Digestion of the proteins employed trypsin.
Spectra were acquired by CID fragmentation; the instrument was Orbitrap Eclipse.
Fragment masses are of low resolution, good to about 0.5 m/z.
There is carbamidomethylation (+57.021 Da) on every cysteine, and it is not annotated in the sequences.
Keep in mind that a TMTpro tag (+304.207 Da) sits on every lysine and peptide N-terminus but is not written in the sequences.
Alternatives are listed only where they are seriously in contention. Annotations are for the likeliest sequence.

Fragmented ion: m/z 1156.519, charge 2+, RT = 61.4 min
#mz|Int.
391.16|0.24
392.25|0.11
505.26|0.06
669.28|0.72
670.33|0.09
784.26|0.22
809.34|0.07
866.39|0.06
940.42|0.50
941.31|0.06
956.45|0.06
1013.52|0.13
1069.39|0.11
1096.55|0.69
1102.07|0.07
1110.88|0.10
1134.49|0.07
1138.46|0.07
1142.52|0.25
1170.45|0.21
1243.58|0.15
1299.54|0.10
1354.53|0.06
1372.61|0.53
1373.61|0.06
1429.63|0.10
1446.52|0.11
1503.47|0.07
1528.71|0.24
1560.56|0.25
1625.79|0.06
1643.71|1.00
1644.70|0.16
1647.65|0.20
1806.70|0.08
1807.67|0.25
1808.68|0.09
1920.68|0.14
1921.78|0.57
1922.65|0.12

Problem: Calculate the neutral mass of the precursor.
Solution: 2311.023 Da, i.e. (m/z − 1.00728) × 2.

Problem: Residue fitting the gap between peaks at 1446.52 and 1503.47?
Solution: The spacing of 56.95 matches glycine (G), whose residue mass is 57.02.

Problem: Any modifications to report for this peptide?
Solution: No reportable modification.

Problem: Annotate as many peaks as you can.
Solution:
y3 391.16
y5 669.28
y6 784.26
y8 940.42
y9 1069.39
y10 1170.45
y11 1299.54
y12 1446.52
y13 1503.47
y14 1560.56
y15 1647.65
y16 1807.67
y17 1920.68
b1 392.25
b2 505.26
b5 809.34
b6 866.39
b7 1013.52
b8 1142.52
b9 1243.58
b10 1372.61
b11 1429.63
b12 1528.71
b13 1643.71
b14 1806.70
b15 1921.78
b10-H2O 1354.53
b13-H2O 1625.79
y5 isotope 670.33
y8 isotope 941.31
b10 isotope 1373.61
b13 isotope 1644.70
y16 isotope 1808.68
b15 isotope 1922.65

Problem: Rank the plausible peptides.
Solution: SICSGGFETEGVDYDSER
Confidence in the match: near certain

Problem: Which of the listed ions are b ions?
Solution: b1, b2, b5, b6, b7, b8, b9, b10, b11, b12, b13, b14 and b15.

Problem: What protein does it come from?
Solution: Putative secreted protein (KY5_7005c, A0A291QKN4), residues 245 to 262.

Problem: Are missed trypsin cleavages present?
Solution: No.